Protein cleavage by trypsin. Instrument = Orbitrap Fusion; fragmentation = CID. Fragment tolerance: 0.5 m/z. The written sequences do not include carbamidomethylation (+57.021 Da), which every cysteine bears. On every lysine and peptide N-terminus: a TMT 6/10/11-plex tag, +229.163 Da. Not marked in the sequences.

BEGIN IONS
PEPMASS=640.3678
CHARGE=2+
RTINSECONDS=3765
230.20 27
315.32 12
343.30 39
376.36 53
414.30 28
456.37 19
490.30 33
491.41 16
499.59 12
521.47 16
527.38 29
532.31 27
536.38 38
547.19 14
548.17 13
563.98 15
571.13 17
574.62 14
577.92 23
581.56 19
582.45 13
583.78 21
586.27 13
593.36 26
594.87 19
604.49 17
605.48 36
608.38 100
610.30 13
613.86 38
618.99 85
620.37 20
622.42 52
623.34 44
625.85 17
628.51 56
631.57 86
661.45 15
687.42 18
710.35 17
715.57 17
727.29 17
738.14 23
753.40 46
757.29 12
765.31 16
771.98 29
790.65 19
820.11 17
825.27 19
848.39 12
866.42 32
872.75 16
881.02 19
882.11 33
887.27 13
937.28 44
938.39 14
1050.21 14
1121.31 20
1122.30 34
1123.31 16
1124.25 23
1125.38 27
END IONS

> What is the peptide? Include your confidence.
1) LALCGCK, 0.99

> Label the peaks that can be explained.
376.36 y1; 536.38 y2; 593.36 y3; 753.40 y4; 866.42 y5; 343.30 b1; 414.30 b2; 527.38 b3; 687.42 b4; 315.32 a1; 631.57 prec-H2O++